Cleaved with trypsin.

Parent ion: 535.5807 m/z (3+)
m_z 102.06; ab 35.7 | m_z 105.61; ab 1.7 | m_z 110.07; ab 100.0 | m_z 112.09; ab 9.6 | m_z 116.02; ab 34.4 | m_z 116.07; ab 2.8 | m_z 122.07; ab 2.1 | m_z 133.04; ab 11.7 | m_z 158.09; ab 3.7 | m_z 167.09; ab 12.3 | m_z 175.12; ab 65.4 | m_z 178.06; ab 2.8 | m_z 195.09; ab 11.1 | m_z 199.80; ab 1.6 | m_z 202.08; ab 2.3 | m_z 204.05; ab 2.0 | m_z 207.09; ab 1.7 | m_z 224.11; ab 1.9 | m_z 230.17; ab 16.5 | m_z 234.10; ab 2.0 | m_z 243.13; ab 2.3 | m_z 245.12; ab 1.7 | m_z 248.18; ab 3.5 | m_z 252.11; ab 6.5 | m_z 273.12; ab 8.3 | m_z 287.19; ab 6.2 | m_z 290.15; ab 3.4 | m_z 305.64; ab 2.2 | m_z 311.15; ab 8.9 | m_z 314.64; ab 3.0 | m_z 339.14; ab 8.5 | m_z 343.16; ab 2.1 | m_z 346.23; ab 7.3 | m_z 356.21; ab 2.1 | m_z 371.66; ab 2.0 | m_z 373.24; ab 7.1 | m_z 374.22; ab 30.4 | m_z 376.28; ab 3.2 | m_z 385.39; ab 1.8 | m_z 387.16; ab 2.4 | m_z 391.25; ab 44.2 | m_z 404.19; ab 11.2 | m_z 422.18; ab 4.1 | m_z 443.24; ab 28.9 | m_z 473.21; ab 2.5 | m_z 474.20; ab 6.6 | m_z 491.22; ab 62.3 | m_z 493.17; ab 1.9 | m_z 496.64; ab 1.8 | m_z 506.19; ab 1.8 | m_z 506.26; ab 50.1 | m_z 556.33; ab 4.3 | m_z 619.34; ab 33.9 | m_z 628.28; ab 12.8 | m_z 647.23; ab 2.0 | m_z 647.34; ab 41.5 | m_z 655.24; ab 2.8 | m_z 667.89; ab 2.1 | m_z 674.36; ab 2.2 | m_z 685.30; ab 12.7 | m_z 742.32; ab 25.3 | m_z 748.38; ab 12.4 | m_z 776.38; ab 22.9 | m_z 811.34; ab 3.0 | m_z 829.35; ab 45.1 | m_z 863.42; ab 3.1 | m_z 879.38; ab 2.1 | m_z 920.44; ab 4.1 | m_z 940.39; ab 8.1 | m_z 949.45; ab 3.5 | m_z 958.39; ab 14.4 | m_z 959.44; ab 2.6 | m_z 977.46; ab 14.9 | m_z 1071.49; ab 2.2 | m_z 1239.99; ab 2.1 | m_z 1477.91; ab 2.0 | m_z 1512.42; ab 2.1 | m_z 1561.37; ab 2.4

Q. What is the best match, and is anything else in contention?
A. (tmt)-GSC(cam)LESGGHSNDR (prob. 99%)

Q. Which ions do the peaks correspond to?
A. 102.06 Imm-E; 110.07 Imm-H; 112.09 Imm-R-17; 133.04 Imm-C(cam); 158.09 y(1)-17; 167.09 int. GH-28; 175.12 y(1); 195.09 int. GH; 202.08 int. SN; 230.17 tag ion; 243.13 int. LE; 252.11 int. GGH; 273.12 y(2)-17; 287.19 b(1); 290.15 y(2); 305.64 y(5)-18(2+); 314.64 y(5)(2+); 339.14 int. HSN; 343.16 y(6)(2+); 346.23 a(2); 371.66 y(7)(2+); 374.22 b(2); 387.16 y(3)-17; 404.19 y(3); 473.21 y(4)-18; 474.20 y(4)-17; 491.22 y(4); 506.26 a(3); 619.34 a(4); 628.28 y(5); 647.34 b(4); 685.30 y(6); 742.32 y(7); 776.38 b(5); 811.34 y(8)-18; 829.35 y(8); 863.42 b(6); 920.44 b(7); 940.39 y(9)-18; 958.39 y(9); 959.44 b(8)-18; 977.46 b(8); 1071.49 y(10)